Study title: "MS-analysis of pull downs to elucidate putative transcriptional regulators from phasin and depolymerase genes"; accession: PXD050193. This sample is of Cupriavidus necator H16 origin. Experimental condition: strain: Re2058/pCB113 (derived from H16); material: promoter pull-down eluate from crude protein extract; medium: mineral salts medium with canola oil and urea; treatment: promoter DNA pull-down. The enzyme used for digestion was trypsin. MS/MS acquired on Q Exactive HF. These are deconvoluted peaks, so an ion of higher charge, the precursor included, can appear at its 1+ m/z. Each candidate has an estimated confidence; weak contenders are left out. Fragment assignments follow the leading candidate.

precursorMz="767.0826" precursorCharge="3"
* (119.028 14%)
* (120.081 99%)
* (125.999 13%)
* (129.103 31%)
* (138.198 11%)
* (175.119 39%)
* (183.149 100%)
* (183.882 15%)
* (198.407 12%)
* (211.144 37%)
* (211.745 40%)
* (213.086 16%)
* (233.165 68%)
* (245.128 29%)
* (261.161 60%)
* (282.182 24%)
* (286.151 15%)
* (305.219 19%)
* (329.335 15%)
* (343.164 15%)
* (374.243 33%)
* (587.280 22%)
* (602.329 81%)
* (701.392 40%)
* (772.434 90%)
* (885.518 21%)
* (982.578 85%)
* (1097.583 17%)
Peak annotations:
mz,ion
120.081,immonium F
175.119,y1
183.149,internal PI-CO
211.144,internal PI
213.086,internal DP
233.165,a2
245.128,internal PF
261.161,b2
282.182,internal PIA
286.151,y2-NH3
343.164,internal AGVD
374.243,b3
602.329,y5
701.392,y6
772.434,y7
885.518,y8
982.578,y9
1097.583,y10
Best candidate: FILLDEPFAGVDPIAVGEIQR
How sure: 90%
Modified residues: none; Elemental formula: C107H167N25O31; Error: -0.0 ppm; Cleavages seen: 9 of 20; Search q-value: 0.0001